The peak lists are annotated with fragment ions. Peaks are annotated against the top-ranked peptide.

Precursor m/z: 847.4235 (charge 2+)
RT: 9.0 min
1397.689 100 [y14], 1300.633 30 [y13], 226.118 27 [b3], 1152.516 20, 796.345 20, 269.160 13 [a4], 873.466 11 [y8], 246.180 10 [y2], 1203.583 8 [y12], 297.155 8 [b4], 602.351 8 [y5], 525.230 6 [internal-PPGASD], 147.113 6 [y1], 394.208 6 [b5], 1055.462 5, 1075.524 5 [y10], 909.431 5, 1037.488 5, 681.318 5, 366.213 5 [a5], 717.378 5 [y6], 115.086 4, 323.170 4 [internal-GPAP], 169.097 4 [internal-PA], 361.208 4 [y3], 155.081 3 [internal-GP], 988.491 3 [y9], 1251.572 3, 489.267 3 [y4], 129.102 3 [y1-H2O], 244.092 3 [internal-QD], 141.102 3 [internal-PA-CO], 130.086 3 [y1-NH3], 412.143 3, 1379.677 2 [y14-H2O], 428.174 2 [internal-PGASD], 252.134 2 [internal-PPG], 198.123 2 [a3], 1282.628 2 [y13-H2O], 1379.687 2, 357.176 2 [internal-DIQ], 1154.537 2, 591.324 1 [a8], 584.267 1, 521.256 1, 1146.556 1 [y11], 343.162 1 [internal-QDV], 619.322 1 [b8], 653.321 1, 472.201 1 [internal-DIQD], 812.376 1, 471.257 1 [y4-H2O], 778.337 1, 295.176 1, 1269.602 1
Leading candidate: AGPAPPGASDGVDIQDVK
Certainty: very strong
Not ruled out: nothing close
Formula: C72H116N20O27; Bonds covered: 14 of 17; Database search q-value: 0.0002; Order not shown by the fragments: A1-P3, G11-V12

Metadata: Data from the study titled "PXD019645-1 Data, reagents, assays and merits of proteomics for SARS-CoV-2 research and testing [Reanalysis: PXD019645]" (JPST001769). Proteolysis was carried out with trypsin. Run on Orbitrap Fusion Lumos.